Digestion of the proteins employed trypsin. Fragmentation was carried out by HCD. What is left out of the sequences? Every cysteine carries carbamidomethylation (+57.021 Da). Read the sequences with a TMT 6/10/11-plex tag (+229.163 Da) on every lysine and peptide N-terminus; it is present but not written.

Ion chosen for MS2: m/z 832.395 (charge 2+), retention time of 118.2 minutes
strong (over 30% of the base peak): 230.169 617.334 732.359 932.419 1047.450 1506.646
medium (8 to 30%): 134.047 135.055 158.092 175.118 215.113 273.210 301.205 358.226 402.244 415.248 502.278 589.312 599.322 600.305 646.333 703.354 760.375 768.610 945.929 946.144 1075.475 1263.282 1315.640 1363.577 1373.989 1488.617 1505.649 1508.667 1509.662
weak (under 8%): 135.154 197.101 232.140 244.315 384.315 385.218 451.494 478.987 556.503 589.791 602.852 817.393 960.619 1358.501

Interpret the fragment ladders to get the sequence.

The precursor at m/z 832.395 with charge 2+ has a neutral mass of 1662.775 Da.

The y-ion series, read from the C-terminus, with a start of 19.018 (water plus a proton):
y1 175.118: +156.100 = R
y2 232.140: +57.022 = G
y4 402.244: +170.104 = maybe A + V, or G + L/I; order not shown
y6 617.334: +215.090 = maybe N + T, or Q + S; order not shown
y7 732.359: +115.025 = D
y ion 1075.475: +343.116 = residues left unassigned
y ion 1363.577: +288.102 = maybe C(+57.02) + Q; order not shown
From the final y ion to the full peptide (MH+): 300.21 = A with the terminal +229.16

From the N-terminus, the b series, with one proton (1.007) as its origin:
b1 301.205: +300.198 = A with the terminal +229.16
b2 358.226: +57.021 = G
b3 415.248: +57.022 = G
b4 502.278: +87.030 = S
b5 589.312: +87.034 = S
b6 646.333: +57.021 = G
b7 703.354: +57.021 = G
b8 760.375: +57.021 = G
b9 817.393: +57.018 = G
b10 932.419: +115.026 = D
b11 1047.450: +115.031 = D

Combined: AGGSSGGGGDD[215.090 Da][170.104 Da]GR. These steps give only the mass of each gap.

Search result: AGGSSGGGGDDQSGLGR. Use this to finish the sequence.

215.090 = QS (calculated 215.091)
170.104 = GL (calculated 170.106)
Its calculated mass is 1662.776 Da, and the precursor gives 1662.775.

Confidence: 0.99
Annotation:
y1-17	158.09
y1	175.12
y2-17	215.11
tag ion	230.17
y2	232.14
a1	273.21
b1	301.21
b2	358.23
y4-17	385.22
y4	402.24
b3	415.25
b4	502.28
b5	589.31
y6-18	599.32
y6-17	600.31
y6	617.33
b6	646.33
b7	703.35
y7	732.36
b8	760.38
b9	817.39
b10	932.42
b11	1047.45
y12	1075.48
y16	1363.58